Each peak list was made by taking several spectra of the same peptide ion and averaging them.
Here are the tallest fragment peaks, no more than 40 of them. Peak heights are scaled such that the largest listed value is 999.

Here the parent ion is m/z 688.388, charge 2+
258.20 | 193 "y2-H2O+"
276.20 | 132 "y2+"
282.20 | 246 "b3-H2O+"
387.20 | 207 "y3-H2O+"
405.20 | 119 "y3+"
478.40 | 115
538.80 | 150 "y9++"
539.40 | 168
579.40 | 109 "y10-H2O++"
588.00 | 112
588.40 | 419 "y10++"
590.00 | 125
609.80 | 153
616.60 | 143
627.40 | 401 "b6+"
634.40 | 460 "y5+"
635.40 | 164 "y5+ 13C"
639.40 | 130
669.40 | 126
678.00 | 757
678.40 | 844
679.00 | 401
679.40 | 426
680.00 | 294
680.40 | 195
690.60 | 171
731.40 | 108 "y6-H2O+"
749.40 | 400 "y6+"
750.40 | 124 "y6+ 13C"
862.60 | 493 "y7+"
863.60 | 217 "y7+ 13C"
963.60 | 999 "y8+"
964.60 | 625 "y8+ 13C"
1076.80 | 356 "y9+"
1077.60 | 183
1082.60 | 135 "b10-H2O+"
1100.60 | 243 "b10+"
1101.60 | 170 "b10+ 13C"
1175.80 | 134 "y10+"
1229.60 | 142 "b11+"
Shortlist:
1. VTVITLDTKEEK [firm, 99%]
Chemical formula: C60H106N14O22
Intensity explained: 61%
Cleavages seen: 9 of 11
Residues whose order the peaks leave open: V1-T2, T8-K9

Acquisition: Species of origin: Danio rerio. Fragmentation was done with CID. Expect fragment mass errors of up to 0.5 m/z.